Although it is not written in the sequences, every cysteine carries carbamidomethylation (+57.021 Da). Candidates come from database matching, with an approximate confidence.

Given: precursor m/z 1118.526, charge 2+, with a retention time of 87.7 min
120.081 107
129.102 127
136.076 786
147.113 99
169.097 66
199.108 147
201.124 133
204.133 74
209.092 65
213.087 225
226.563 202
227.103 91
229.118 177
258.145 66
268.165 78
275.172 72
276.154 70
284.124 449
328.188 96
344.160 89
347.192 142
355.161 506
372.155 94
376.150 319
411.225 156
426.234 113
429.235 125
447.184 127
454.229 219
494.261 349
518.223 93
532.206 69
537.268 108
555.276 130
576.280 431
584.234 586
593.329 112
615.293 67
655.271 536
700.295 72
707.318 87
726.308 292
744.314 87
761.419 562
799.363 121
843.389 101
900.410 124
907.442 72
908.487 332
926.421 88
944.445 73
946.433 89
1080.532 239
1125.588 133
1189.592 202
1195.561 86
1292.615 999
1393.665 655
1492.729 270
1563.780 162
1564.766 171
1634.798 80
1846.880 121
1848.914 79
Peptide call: EPYPDAAVTPDGDFPAVFAEK (almost certain)
Mods: none; Calculated mass: 2235.0372 Da; Bond coverage: 16 of 20; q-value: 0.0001; From protein: Dipeptidase, putative (Ferpe_1227, H9UCS2); Position in protein: 169-189; Observed mass: 2235.037 Da
Annotated peaks:
y12 1292.615
imm Y 136.076
y13 1393.665
b5-H2O 584.234
y7 761.419
b6-H2O 655.271
PDAA internal 355.161
PDA internal 284.124
y4 494.261
y8 908.487
YPD internal 376.150
b7-H2O 726.308
y14 1492.729
y10 1080.532
PD internal 213.087
PDAAV internal 454.229
y15 1563.780
a2 199.108
y3 347.192
VT internal 201.124
PDAAVT internal 555.276
y1-H2O 129.102
YPDA internal 447.184
y18 1846.880
y5 593.329
imm F 120.081
b8 843.389
y1 147.113
b3-H2O 372.155
b2 227.103
b9-H2O 926.421
b7 744.314
y11 1195.561
y16 1634.798
PAV internal 268.165
b9 944.445
y2 276.154
PDGDF internal 532.206
PA internal 169.097
y2-H2O 258.145
b2-H2O 209.092

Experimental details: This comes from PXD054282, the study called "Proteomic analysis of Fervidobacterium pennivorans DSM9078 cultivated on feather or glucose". The sample was prepared from Fervidobacterium pennivorans DSM 9078. Sample details: strain: DSM 9078; genome: CP003260. Protein digestion was performed with trypsin. The instrument was Orbitrap Exploris 480.